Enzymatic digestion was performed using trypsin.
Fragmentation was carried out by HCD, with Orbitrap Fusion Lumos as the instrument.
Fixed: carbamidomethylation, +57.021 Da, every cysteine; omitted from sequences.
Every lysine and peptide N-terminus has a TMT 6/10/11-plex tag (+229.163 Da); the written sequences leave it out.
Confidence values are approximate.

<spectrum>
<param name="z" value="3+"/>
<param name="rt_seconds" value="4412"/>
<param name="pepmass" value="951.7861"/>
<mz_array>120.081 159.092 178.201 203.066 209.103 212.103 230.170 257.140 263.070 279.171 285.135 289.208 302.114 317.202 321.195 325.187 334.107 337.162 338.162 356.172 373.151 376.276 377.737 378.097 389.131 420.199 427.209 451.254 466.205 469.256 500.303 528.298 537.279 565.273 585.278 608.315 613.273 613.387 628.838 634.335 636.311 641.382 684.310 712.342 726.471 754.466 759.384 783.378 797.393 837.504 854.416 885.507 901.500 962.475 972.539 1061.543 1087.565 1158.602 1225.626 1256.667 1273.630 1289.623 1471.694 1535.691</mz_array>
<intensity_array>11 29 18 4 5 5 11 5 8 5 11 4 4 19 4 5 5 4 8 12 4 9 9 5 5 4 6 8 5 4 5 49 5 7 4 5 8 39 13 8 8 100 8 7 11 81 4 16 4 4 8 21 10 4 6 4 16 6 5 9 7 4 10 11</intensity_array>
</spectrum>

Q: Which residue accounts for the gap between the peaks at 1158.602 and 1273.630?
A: That is a gap of 115.028, so it matches aspartate (D) (residue mass 115.027).

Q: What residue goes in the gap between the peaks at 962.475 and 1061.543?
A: Delta = 99.068; match: valine (V) (residue mass 99.068).

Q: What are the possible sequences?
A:
  SPNIIMSDADM[Oxidation]DWAVEQAHFALF 98%

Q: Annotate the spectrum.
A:
120.081	imm(F)
159.092	imm(W)
203.066	SD internal
209.103	AH internal
212.103	PN internal
230.170	tag ion
257.140	HF-CO internal
263.070	DM[Oxidation] internal
279.171	y2
285.135	HF internal
289.208	a1
302.114	DW internal
317.202	b1
325.187	PNI internal
334.107	MSD internal
337.162	QAH internal
356.172	AHF internal
373.151	DWA internal
378.097	DM[Oxidation]D internal
389.131	SDAD internal
427.209	AHFA internal
466.205	EQAH internal
469.256	HFAL internal
500.303	a3
528.298	b3
613.387	a4
634.335	y5
641.382	b4
726.471	a5
754.466	b5
885.507	b6
962.475	y8
972.539	b7
1061.543	y9
1087.565	b8
1158.602	b9
1273.630	b10
1471.694	b12-CH4SO
1535.691	b12

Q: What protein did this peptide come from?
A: Aldehyde dehydrogenase, mitochondrial (Aldh2, P47738), residues 292 to 314.

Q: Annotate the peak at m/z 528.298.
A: m/z 528.298, ion b3, the first 3 residues (SPN), charge 1+.

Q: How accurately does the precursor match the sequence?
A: Calc. m/z 951.7857, error +0.4 ppm.